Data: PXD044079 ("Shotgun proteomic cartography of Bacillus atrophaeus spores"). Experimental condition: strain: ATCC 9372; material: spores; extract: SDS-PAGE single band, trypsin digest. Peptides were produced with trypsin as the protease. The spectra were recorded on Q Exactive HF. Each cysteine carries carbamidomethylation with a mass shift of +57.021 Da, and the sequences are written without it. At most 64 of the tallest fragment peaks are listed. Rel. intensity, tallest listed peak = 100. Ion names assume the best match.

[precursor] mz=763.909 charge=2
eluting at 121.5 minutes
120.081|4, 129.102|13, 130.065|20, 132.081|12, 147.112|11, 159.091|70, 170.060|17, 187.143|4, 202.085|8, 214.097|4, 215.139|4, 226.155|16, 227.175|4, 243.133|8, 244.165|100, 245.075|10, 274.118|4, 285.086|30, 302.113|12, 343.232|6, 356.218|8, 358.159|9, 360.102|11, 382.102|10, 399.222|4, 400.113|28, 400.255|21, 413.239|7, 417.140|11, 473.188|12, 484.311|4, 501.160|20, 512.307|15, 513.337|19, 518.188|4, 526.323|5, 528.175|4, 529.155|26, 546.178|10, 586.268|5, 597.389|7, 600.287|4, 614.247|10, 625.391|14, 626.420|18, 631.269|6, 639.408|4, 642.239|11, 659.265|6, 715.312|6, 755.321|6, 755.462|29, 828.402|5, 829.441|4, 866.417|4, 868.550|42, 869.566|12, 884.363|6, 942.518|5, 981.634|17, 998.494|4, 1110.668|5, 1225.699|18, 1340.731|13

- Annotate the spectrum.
  147.112  y1
244.165  y2
343.232  y3
400.255  y4
513.337  y5
626.420  y6
755.462  y7
868.550  y8
981.634  y9
1110.668  y10
1225.699  y11
1340.731  y12
302.113  b2
417.140  b3
546.178  b4
659.265  b5
129.102  y1-H2O
226.155  y2-H2O
528.175  b4-H2O
274.118  a2
518.188  a4
631.269  a5
215.139  internal-EL-CO
227.175  internal-LL
243.133  internal-EL
245.075  internal-DE
356.218  internal-ELL
358.159  internal-DEL
360.102  internal-DDE
413.239  internal-EILG
473.188  internal-DDEL
159.091  imm. W

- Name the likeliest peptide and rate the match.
  WDDELLEILGVPK, probability 0.99

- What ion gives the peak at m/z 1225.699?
  m/z 1225.699 represents y11, namely the last 11 residues (DELLEILGVPK), charge 1+.